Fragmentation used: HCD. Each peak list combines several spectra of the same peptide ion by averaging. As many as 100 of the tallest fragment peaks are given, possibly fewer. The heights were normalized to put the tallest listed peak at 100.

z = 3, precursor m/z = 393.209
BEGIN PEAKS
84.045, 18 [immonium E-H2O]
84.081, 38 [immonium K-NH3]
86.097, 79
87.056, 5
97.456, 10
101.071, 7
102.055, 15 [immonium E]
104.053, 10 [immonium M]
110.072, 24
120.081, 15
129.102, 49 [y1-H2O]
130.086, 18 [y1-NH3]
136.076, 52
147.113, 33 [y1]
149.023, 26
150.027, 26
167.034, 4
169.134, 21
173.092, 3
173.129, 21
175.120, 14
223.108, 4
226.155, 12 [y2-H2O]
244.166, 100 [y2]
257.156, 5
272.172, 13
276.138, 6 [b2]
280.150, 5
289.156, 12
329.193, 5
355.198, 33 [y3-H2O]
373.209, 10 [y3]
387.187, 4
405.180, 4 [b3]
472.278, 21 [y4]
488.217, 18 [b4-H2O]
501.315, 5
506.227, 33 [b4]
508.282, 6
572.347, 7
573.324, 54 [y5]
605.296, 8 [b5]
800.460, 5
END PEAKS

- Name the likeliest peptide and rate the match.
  {"M(+15.99)KETVTVEPK": "secure, 99%"}

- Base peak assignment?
  The ion at m/z 244.166 is y2, corresponding to the last 2 residues (PK), charge 1+.

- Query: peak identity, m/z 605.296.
  Peak at m/z 605.296, assigned b5: the first 5 residues (MKETV), charge 1+.

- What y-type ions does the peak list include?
  y1, y2, y3, y4 and y5.

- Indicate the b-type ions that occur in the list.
  b2, b3, b4 and b5.